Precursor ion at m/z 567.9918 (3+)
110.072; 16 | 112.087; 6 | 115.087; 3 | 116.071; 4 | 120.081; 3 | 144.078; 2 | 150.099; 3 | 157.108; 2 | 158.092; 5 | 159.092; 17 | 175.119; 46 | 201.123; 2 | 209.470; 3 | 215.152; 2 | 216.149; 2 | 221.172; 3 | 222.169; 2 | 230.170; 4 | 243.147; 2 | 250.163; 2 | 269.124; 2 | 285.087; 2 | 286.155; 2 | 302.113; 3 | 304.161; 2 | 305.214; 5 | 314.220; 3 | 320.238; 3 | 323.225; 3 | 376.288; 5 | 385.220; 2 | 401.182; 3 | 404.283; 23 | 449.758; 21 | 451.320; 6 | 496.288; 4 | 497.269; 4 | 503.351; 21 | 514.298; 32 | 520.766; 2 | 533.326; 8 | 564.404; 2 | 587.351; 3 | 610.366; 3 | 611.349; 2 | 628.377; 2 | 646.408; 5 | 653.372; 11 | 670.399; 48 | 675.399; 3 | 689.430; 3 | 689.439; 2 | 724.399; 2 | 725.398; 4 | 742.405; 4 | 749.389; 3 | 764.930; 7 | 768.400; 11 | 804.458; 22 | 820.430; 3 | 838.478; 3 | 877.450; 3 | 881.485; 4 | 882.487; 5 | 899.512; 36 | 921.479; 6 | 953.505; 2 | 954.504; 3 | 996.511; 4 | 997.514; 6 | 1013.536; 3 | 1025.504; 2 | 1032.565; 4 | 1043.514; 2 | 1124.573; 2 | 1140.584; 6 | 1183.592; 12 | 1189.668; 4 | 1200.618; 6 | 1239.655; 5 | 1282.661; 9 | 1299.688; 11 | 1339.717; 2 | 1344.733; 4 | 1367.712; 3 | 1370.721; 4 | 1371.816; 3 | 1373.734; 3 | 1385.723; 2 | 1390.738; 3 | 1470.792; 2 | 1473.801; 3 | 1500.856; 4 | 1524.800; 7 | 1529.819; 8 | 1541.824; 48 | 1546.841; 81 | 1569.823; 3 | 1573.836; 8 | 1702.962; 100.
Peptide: [TMTpro]-VVWDLDRPLER
Chance of being right: 99%
Mods: a TMTpro tag on the N-terminus; Precursor mass error: +0.1 ppm; Bond coverage: 8 of 10; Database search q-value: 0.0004; Organism: Python bivittatus; Measured neutral mass: 1700.954 Da
Matched peaks: immonium R-NH3 112.09; y1-H2O 157.11; y1-NH3 158.09; immonium W 159.09; y1 175.12; y2 304.16; intact tag 305.21; a1 376.29; internal LDR 385.22; internal VWD 401.18; b1 404.28; y7++ 449.76; y4-H2O 496.29; y4-NH3 497.27; b2 503.35; y4 514.30; y5-NH3 653.37; y5 670.40; b3 689.43; y6-NH3 768.40; b4 804.46; y7-NH3 881.49; y8-NH3 996.51; y8 1013.54; b6 1032.57

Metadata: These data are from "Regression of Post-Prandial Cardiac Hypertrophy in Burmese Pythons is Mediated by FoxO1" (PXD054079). The sample was taken from Python bivittatus. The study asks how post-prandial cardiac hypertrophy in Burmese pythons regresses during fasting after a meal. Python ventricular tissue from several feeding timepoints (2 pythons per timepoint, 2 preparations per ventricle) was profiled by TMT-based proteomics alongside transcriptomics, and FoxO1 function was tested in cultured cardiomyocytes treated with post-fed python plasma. Experimental condition: material: heart ventricle tissue; mixed: pooled feeding timepoints (TMT multiplex). Digestion enzyme: trypsin. Instrument = Q Exactive HF-X. These are deconvoluted peaks, so an ion of higher charge, the precursor included, can appear at its 1+ m/z.